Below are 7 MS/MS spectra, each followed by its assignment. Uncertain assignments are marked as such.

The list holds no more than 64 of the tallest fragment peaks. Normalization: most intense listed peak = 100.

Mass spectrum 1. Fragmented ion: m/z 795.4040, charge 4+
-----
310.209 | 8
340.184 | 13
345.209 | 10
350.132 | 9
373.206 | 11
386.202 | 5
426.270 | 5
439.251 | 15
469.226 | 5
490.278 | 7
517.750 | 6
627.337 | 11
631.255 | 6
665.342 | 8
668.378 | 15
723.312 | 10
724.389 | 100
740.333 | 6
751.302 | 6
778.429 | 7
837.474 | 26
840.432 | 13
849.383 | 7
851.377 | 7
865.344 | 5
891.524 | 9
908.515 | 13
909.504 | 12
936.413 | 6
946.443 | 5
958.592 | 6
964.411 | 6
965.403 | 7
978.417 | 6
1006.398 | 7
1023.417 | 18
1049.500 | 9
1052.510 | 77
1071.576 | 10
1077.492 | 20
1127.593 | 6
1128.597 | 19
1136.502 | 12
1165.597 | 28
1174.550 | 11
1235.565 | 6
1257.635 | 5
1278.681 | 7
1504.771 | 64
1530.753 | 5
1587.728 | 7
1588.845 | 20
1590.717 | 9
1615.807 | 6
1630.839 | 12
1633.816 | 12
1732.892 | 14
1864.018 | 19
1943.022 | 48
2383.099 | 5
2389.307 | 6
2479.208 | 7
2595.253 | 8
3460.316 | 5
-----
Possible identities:
1. TTGIVLD(-18.01)SGDGVTHNVPIYEGYALPHAIMR - 10%
2. TTGIVLDSGD(-18.01)GVTHNVPIYEGYALPHAIMR - 10%
3. TTGIVLDS(-18.01)GDGVTHNVPIYEGYALPHAIMR - 10%
4. TTGIVLDSGDGVT(-18.01)HNVPIYEGYALPHAIMR - 10%
5. none of these - 60%
The peaks do not settle the modification site.
Matched peaks under the best match:
-----
310.209 | 8 internal VPI
340.184 | 13 unknown
345.209 | 10 a4
350.132 | 9 internal YEG
373.206 | 11 b4
386.202 | 5 unknown
426.270 | 5 unknown
439.251 | 15 unknown
469.226 | 5 unknown
490.278 | 7 y4
517.750 | 6 unknown
627.337 | 11 y5
631.255 | 6 unknown
665.342 | 8 unknown
668.378 | 15 unknown
723.312 | 10 unknown
724.389 | 100 y6
740.333 | 6 unknown
751.302 | 6 unknown
778.429 | 7 unknown
837.474 | 26 y7
840.432 | 13 unknown
849.383 | 7 unknown
851.377 | 7 unknown
865.344 | 5 unknown
891.524 | 9 unknown
908.515 | 13 y8
909.504 | 12 unknown
936.413 | 6 unknown
946.443 | 5 unknown
958.592 | 6 unknown
964.411 | 6 unknown
965.403 | 7 unknown
978.417 | 6 unknown
1006.398 | 7 unknown
1023.417 | 18 unknown
1049.500 | 9 unknown
1052.510 | 77 unknown
1071.576 | 10 y9
1077.492 | 20 unknown
1127.593 | 6 unknown
1128.597 | 19 y10
1136.502 | 12 unknown
1165.597 | 28 unknown
1174.550 | 11 unknown
1235.565 | 6 unknown
1257.635 | 5 y11
1278.681 | 7 unknown
1504.771 | 64 unknown
1530.753 | 5 b16-H2O
1587.728 | 7 unknown
1588.845 | 20 unknown
1590.717 | 9 unknown
1615.807 | 6 unknown
1630.839 | 12 y14
1633.816 | 12 unknown
1732.892 | 14 unknown
1864.018 | 19 unknown
1943.022 | 48 unknown
2383.099 | 5 unknown
2389.307 | 6 unknown
2479.208 | 7 y23-H2O
2595.253 | 8 unknown
3460.316 | 5 unknown
-----

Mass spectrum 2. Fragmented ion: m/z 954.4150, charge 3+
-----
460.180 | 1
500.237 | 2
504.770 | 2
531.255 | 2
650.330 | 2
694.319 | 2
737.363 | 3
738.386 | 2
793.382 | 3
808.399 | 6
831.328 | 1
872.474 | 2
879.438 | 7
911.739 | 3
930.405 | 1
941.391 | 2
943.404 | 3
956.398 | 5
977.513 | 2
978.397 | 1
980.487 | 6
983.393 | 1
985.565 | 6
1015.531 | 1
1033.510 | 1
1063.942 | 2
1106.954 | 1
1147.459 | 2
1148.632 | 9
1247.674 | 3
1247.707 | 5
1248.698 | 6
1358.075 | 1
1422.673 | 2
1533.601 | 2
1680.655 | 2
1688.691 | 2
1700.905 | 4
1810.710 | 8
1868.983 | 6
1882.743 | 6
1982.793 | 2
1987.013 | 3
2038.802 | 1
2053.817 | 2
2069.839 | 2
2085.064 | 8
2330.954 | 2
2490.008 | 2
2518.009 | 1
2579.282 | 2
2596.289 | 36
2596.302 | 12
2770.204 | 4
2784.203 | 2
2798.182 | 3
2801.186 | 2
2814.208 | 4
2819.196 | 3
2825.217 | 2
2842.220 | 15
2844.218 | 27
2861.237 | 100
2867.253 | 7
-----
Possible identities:
1. EKLC(+57.02)YVALDFEQEM(+15.99)ATAASSSSLEK plus a calcium ion in place of two protons (+37.947 Da), site not determined - 40%
2. none of these - 60%
Matched peaks:
-----
460.180 | 1 unknown
500.237 | 2 unknown
504.770 | 2 unknown
531.255 | 2 b4
650.330 | 2 y6
694.319 | 2 b5
737.363 | 3 y7
738.386 | 2 unknown
793.382 | 3 b6
808.399 | 6 y8
831.328 | 1 unknown
872.474 | 2 unknown
879.438 | 7 y9
911.739 | 3 unknown
930.405 | 1 unknown
941.391 | 2 b15^2
943.404 | 3 unknown
956.398 | 5 unknown
977.513 | 2 b8
978.397 | 1 unknown
980.487 | 6 y10
983.393 | 1 b16-NH3^2
985.565 | 6 unknown
1015.531 | 1 unknown
1033.510 | 1 y11-H2O
1063.942 | 2 unknown
1106.954 | 1 unknown
1147.459 | 2 unknown
1148.632 | 9 unknown
1247.674 | 3 unknown
1247.707 | 5 unknown
1248.698 | 6 unknown
1358.075 | 1 b24^2
1422.673 | 2 unknown
1533.601 | 2 unknown
1680.655 | 2 unknown
1688.691 | 2 unknown
1700.905 | 4 unknown
1810.710 | 8 b14
1868.983 | 6 unknown
1882.743 | 6 unknown
1982.793 | 2 b16
1987.013 | 3 unknown
2038.802 | 1 unknown
2053.817 | 2 b17
2069.839 | 2 unknown
2085.064 | 8 unknown
2330.954 | 2 y21
2490.008 | 2 unknown
2518.009 | 1 unknown
2579.282 | 2 unknown
2596.289 | 36 unknown
2596.302 | 12 unknown
2770.204 | 4 unknown
2784.203 | 2 unknown
2798.182 | 3 unknown
2801.186 | 2 unknown
2814.208 | 4 unknown
2819.196 | 3 unknown
2825.217 | 2 unknown
2842.220 | 15 unknown
2844.218 | 27 unknown
2861.237 | 100 prec
2867.253 | 7 unknown
-----

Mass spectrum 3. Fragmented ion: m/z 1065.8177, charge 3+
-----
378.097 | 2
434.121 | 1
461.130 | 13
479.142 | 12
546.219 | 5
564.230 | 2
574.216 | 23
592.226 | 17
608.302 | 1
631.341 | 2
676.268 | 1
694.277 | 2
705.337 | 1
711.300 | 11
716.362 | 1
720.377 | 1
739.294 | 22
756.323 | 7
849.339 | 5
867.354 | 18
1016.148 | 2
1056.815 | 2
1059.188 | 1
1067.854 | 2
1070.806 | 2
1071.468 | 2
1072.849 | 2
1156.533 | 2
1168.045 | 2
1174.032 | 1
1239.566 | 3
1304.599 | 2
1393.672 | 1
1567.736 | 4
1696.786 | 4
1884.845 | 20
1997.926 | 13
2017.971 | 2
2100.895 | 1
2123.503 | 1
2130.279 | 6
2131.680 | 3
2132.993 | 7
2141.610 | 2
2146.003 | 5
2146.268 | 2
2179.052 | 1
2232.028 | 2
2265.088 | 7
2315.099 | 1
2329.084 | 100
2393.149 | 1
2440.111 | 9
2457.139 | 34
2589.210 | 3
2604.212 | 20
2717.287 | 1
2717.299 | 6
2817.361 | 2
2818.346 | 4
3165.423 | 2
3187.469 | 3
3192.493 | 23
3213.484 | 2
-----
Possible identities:
1. C(+47.98)PETLFQPSFIGMESAGIHETTYNSIM(+15.99)K - 40%
2. none of these - 60%
Matched peaks:
-----
378.097 | 2 b3
434.121 | 1 unknown
461.130 | 13 b4-H2O
479.142 | 12 b4
546.219 | 5 unknown
564.230 | 2 a5
574.216 | 23 b5-H2O
592.226 | 17 b5
608.302 | 1 y5
631.341 | 2 unknown
676.268 | 1 unknown
694.277 | 2 unknown
705.337 | 1 y12^2
711.300 | 11 a6
716.362 | 1 internal PETLFQ
720.377 | 1 unknown
739.294 | 22 b6
756.323 | 7 unknown
849.339 | 5 b7-H2O
867.354 | 18 b7
1016.148 | 2 unknown
1056.815 | 2 unknown
1059.188 | 1 unknown
1067.854 | 2 unknown
1070.806 | 2 unknown
1071.468 | 2 unknown
1072.849 | 2 unknown
1156.533 | 2 y21-NH3^2
1168.045 | 2 unknown
1174.032 | 1 unknown
1239.566 | 3 y10
1304.599 | 2 unknown
1393.672 | 1 unknown
1567.736 | 4 y14
1696.786 | 4 y15
1884.845 | 20 y17
1997.926 | 13 y18
2017.971 | 2 unknown
2100.895 | 1 unknown
2123.503 | 1 unknown
2130.279 | 6 unknown
2131.680 | 3 unknown
2132.993 | 7 unknown
2141.610 | 2 unknown
2146.003 | 5 unknown
2146.268 | 2 unknown
2179.052 | 1 unknown
2232.028 | 2 y20
2265.088 | 7 y21-CH4SO
2315.099 | 1 unknown
2329.084 | 100 y21
2393.149 | 1 y22-CH4SO
2440.111 | 9 y22-NH3
2457.139 | 34 y22
2589.210 | 3 unknown
2604.212 | 20 y23
2717.287 | 1 unknown
2717.299 | 6 y24
2817.361 | 2 unknown
2818.346 | 4 y25
3165.423 | 2 unknown
3187.469 | 3 unknown
3192.493 | 23 unknown
3213.484 | 2 unknown
-----

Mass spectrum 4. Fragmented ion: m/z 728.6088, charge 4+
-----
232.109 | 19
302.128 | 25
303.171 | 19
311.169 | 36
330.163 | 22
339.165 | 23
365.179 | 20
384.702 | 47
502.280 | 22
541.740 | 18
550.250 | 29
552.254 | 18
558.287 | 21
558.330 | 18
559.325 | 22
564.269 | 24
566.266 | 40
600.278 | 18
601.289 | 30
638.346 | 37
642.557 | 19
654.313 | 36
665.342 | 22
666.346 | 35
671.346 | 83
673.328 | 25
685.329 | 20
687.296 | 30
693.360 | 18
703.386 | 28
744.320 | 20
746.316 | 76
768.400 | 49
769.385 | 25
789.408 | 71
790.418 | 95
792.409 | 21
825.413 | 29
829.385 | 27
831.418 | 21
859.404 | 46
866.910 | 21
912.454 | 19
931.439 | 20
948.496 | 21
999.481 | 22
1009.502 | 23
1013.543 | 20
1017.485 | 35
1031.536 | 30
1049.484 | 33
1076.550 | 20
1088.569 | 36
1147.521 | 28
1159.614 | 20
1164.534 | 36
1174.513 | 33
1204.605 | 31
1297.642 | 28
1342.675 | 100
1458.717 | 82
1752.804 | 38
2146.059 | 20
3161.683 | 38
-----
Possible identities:
1. GLTGPIGPP(+15.99)GPAGAP(+15.99)GDKGEAGP(+15.99)SGPP(+15.99)GPTGAR - 25%
2. none of these - 75%
Matched peaks:
-----
232.109 | 19 unknown
302.128 | 25 unknown
303.171 | 19 unknown
311.169 | 36 b4-H2O
330.163 | 22 unknown
339.165 | 23 internal P(+15.99)GPA
365.179 | 20 internal PP(+15.99)GP
384.702 | 47 y8^2
502.280 | 22 unknown
541.740 | 18 unknown
550.250 | 29 unknown
552.254 | 18 unknown
558.287 | 21 unknown
558.330 | 18 unknown
559.325 | 22 unknown
564.269 | 24 unknown
566.266 | 40 unknown
600.278 | 18 unknown
601.289 | 30 unknown
638.346 | 37 unknown
642.557 | 19 unknown
654.313 | 36 y7-NH3
665.342 | 22 unknown
666.346 | 35 unknown
671.346 | 83 y7
673.328 | 25 unknown
685.329 | 20 unknown
687.296 | 30 unknown
693.360 | 18 unknown
703.386 | 28 unknown
744.320 | 20 unknown
746.316 | 76 unknown
768.400 | 49 y8
769.385 | 25 unknown
789.408 | 71 unknown
790.418 | 95 unknown
792.409 | 21 unknown
825.413 | 29 y9
829.385 | 27 unknown
831.418 | 21 unknown
859.404 | 46 unknown
866.910 | 21 unknown
912.454 | 19 y10
931.439 | 20 unknown
948.496 | 21 unknown
999.481 | 22 unknown
1009.502 | 23 unknown
1013.543 | 20 b12-H2O
1017.485 | 35 unknown
1031.536 | 30 b12
1049.484 | 33 unknown
1076.550 | 20 unknown
1088.569 | 36 b13
1147.521 | 28 unknown
1159.614 | 20 b14
1164.534 | 36 unknown
1174.513 | 33 unknown
1204.605 | 31 unknown
1297.642 | 28 unknown
1342.675 | 100 unknown
1458.717 | 82 unknown
1752.804 | 38 y19
2146.059 | 20 unknown
3161.683 | 38 unknown
-----

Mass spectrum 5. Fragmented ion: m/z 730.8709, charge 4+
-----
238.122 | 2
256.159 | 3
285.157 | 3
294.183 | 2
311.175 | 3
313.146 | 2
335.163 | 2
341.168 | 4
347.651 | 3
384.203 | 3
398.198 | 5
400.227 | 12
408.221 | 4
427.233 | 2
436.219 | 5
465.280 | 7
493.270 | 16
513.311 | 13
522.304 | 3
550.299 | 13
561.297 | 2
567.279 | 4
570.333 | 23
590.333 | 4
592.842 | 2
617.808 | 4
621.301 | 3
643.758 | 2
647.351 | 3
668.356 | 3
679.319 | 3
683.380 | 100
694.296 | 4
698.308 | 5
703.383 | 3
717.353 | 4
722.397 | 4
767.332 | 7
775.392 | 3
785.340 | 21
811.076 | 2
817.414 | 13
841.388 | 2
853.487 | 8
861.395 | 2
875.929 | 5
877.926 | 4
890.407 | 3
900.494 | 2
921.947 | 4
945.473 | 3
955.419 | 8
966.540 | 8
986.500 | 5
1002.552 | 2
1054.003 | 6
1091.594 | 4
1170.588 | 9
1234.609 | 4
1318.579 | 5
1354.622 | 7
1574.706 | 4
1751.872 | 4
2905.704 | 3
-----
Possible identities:
1. GPAGPIGPP(+15.99)GPAGQPGDKGEGGSP(+15.99)GLP(+15.99)GIAGPR - 35%
2. none of these - 65%
Matched peaks:
-----
238.122 | 2 unknown
256.159 | 3 unknown
285.157 | 3 unknown
294.183 | 2 unknown
311.175 | 3 unknown
313.146 | 2 unknown
335.163 | 2 unknown
341.168 | 4 unknown
347.651 | 3 unknown
384.203 | 3 unknown
398.198 | 5 unknown
400.227 | 12 y4
408.221 | 4 unknown
427.233 | 2 unknown
436.219 | 5 internal PP(+15.99)GPA
465.280 | 7 a6
493.270 | 16 b6
513.311 | 13 y5
522.304 | 3 a7
550.299 | 13 b7
561.297 | 2 unknown
567.279 | 4 unknown
570.333 | 23 y6
590.333 | 4 unknown
592.842 | 2 unknown
617.808 | 4 unknown
621.301 | 3 unknown
643.758 | 2 unknown
647.351 | 3 b8
668.356 | 3 unknown
679.319 | 3 unknown
683.380 | 100 y7
694.296 | 4 unknown
698.308 | 5 unknown
703.383 | 3 unknown
717.353 | 4 unknown
722.397 | 4 unknown
767.332 | 7 unknown
775.392 | 3 b18-H2O^2
785.340 | 21 unknown
811.076 | 2 unknown
817.414 | 13 b10
841.388 | 2 unknown
853.487 | 8 y9
861.395 | 2 unknown
875.929 | 5 y19^2
877.926 | 4 unknown
890.407 | 3 unknown
900.494 | 2 unknown
921.947 | 4 unknown
945.473 | 3 unknown
955.419 | 8 unknown
966.540 | 8 y10
986.500 | 5 unknown
1002.552 | 2 unknown
1054.003 | 6 b25-H2O^2
1091.594 | 4 unknown
1170.588 | 9 b14
1234.609 | 4 unknown
1318.579 | 5 unknown
1354.622 | 7 unknown
1574.706 | 4 unknown
1751.872 | 4 unknown
2905.704 | 3 unknown
-----

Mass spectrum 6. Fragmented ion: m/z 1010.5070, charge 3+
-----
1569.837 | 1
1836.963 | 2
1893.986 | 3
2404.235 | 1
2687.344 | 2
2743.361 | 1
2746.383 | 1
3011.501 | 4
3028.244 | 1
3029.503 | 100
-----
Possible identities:
1. GLDGP(+15.99)P(+15.99)GPDGLQGPP(+15.99)GPP(+15.99)GTTSVAHGFLITR - 25%
2. GLDGPP(+15.99)GP(+15.99)DGLQGPP(+15.99)GPP(+15.99)GTTSVAHGFLITR - 5%
3. none of these - 70%
The peaks do not settle the modification site.
Matched peaks under the best match:
-----
1569.837 | 1 y15
1836.963 | 2 y18
1893.986 | 3 y19
2404.235 | 1 y24
2687.344 | 2 y27
2743.361 | 1 unknown
2746.383 | 1 unknown
3011.501 | 4 unknown
3028.244 | 1 unknown
3029.503 | 100 prec
-----

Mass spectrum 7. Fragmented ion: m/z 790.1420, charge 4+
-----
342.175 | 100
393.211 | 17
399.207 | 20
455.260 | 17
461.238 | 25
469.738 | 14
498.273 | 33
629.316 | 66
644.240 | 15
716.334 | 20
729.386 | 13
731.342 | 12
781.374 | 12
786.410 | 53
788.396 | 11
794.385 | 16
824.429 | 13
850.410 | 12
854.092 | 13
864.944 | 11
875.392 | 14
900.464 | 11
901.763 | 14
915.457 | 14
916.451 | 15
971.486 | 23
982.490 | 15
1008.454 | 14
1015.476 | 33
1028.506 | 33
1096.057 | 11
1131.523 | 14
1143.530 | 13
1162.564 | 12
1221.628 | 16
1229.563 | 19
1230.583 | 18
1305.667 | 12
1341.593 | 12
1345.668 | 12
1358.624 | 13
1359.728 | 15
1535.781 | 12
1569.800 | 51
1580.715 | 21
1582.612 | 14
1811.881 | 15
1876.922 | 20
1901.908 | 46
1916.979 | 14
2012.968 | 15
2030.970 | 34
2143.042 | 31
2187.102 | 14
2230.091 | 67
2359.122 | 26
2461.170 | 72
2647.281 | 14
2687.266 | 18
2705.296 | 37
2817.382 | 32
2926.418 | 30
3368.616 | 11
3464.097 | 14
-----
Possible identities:
1. VNQIGSVTESLQAC(+57.02)KLAQSN(+0.98)GWGVMVSHR - 70%
2. VNQIGSVTESIQAC(+57.02)KLAQSN(+0.98)GWGVMVSHR - 30%
Leucine and isoleucine cannot be told apart here.
Matched peaks under the best match:
-----
342.175 | 100 b3
393.211 | 17 y7^2
399.207 | 20 y3
455.260 | 17 b4
461.238 | 25 unknown
469.738 | 14 unknown
498.273 | 33 y4
629.316 | 66 y5
644.240 | 15 unknown
716.334 | 20 unknown
729.386 | 13 unknown
731.342 | 12 unknown
781.374 | 12 unknown
786.410 | 53 unknown
788.396 | 11 unknown
794.385 | 16 unknown
824.429 | 13 unknown
850.410 | 12 unknown
854.092 | 13 unknown
864.944 | 11 b16^2
875.392 | 14 unknown
900.464 | 11 b17^2
901.763 | 14 y25^3
915.457 | 14 unknown
916.451 | 15 unknown
971.486 | 23 y8
982.490 | 15 unknown
1008.454 | 14 unknown
1015.476 | 33 y18^2
1028.506 | 33 y9
1096.057 | 11 unknown
1131.523 | 14 unknown
1143.530 | 13 y10
1162.564 | 12 unknown
1221.628 | 16 unknown
1229.563 | 19 unknown
1230.583 | 18 y11
1305.667 | 12 unknown
1341.593 | 12 y12-NH3
1345.668 | 12 unknown
1358.624 | 13 y12
1359.728 | 15 unknown
1535.781 | 12 unknown
1569.800 | 51 unknown
1580.715 | 21 unknown
1582.612 | 14 unknown
1811.881 | 15 unknown
1876.922 | 20 unknown
1901.908 | 46 y17
1916.979 | 14 unknown
2012.968 | 15 unknown
2030.970 | 34 unknown
2143.042 | 31 y19
2187.102 | 14 unknown
2230.091 | 67 y20
2359.122 | 26 y21
2461.170 | 72 unknown
2647.281 | 14 unknown
2687.266 | 18 unknown
2705.296 | 37 unknown
2817.382 | 32 unknown
2926.418 | 30 y27-H2O
3368.616 | 11 unknown
3464.097 | 14 unknown
-----

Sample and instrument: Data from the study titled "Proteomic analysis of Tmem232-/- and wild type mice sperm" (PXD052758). The origin of the sample is Mus musculus. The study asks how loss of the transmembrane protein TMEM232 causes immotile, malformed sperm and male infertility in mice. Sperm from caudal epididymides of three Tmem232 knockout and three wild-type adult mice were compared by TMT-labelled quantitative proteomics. Enzymatic digestion was performed using trypsin. MS used: timsTOF Pro. These are deconvoluted peaks, so an ion of higher charge, the precursor included, can appear at its 1+ m/z.